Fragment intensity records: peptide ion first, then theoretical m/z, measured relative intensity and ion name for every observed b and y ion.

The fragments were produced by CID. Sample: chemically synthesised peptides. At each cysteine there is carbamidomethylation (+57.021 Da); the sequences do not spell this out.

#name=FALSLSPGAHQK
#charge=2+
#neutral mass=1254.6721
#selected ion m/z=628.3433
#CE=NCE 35
MZ;height [%];assignment
219.11;11.0;b2
275.17;5.0;y2
319.17;2.0;y6^2
332.20;5.0;b3
362.69;4.0;y7^2
412.23;7.0;y3
419.23;15.0;b4
462.75;12.0;y9^2
483.27;3.0;y4
491.26;4.0;b10^2
519.29;53.0;y10^2
532.31;9.0;b5
540.29;6.0;y5
555.29;10.0;b11^2
619.34;26.0;b6
637.34;77.0;y6
724.37;100.0;y7
837.46;33.0;y8
844.46;3.0;b9
924.49;43.0;y9
981.52;14.0;b10
1037.57;10.0;y10
1109.57;5.0;b11

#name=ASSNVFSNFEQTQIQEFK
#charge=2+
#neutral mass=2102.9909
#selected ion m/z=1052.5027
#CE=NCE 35
MZ;height [%];assignment
294.18;2.0;y2
360.15;2.0;b4
423.22;16.0;y3
459.22;19.0;b5
551.28;48.0;y4
606.29;12.0;b6
664.37;44.0;y5
693.32;5.0;b7
792.43;36.0;y6
807.36;8.0;b8
823.40;6.0;y13^2
872.93;7.0;y14^2
893.47;69.0;y7
929.95;6.0;y15^2
954.43;18.0;b9
973.47;12.0;y16^2
1016.98;3.0;y17^2
1021.53;61.0;y8
1083.47;14.0;b10
1150.57;80.0;y9
1211.53;22.0;b11
1297.64;54.0;y10
1312.58;14.0;b12
1411.69;54.0;y11
1440.64;19.0;b13
1498.72;100.0;y12
1553.72;37.0;b14
1645.79;91.0;y13
1681.78;18.0;b15
1744.85;6.0;y14
1810.82;16.0;b16
1957.89;8.0;b17

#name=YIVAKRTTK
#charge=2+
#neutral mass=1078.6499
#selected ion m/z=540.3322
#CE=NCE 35
MZ;height [%];assignment
277.15;59.3;b2
349.21;3.7;y3
352.72;7.4;y6^2
376.22;18.5;b3
402.26;92.6;y7^2
447.26;7.4;b4
458.80;18.5;y8^2
467.28;14.8;b8^2
505.31;33.3;y4
575.36;3.7;b5
633.40;33.3;y5
704.44;70.4;y6
731.46;7.4;b6
803.51;100.0;y7
832.50;7.4;b7
916.59;3.7;y8
933.55;22.2;b8

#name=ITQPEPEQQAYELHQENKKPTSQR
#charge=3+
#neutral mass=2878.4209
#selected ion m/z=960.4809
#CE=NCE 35
MZ;height [%];assignment
588.31;2.0;y5
797.92;1.0;y13^2
896.93;2.0;b15^2
914.97;2.0;y15^2
923.45;3.0;b8
979.00;1.0;y16^2
1043.03;2.0;y17^2
1156.07;30.0;y19^2
1220.60;2.0;y20^2
1269.12;100.0;y21^2
1333.15;2.0;y22^2

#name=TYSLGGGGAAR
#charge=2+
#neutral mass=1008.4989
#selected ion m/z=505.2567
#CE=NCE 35
MZ;height [%];assignment
175.12;7.0;y1
246.16;5.0;y2
265.12;29.0;b2
317.19;2.0;y3
329.69;1.0;y8^2
352.15;11.0;b3
373.20;7.0;y9^2
374.21;6.0;y4
431.24;10.0;y5
454.73;5.0;y10^2
465.23;8.0;b4
488.26;56.0;y6
522.26;4.0;b5
545.28;73.0;y7
579.28;2.0;b6
636.30;3.0;b7
658.36;19.0;y8
693.32;2.0;b8
745.40;100.0;y9
764.36;2.0;b9
835.39;3.0;b10

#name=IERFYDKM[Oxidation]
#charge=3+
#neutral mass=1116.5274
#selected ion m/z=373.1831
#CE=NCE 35
MZ;height [%];assignment
166.05;2.0;y1
243.13;3.0;b2
273.66;2.0;b4^2
294.15;2.0;y2
355.19;3.0;b5^2
409.18;6.0;y3
438.21;43.0;y6^2
476.75;1.0;b7^2
502.73;100.0;y7^2
572.24;2.0;y4

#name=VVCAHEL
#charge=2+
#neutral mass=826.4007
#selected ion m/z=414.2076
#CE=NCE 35
MZ;height [%];assignment
199.14;30.0;b2
315.14;8.0;y5^2
348.66;2.0;b6^2
359.17;9.0;b3
364.67;3.0;y6^2
398.20;3.0;y3
469.24;11.0;y4
567.27;2.0;b5
629.27;100.0;y5
696.31;1.0;b6
728.34;5.0;y6

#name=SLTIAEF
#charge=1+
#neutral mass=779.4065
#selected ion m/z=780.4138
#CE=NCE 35
MZ;height [%];assignment
295.13;2.1;y2
302.17;3.2;b3
366.17;3.2;y3
415.26;16.1;b4
479.25;7.5;y4
486.29;33.3;b5
580.30;18.3;y5
615.33;100.0;b6

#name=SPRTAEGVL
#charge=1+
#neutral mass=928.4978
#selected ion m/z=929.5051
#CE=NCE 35
MZ;height [%];assignment
341.19;13.0;b3
417.23;2.0;y4
442.24;9.0;b4
513.28;9.0;b5
589.32;3.0;y6
642.32;100.0;b6
699.34;12.0;b7
745.42;97.0;y7
798.41;40.0;b8
842.47;8.0;y8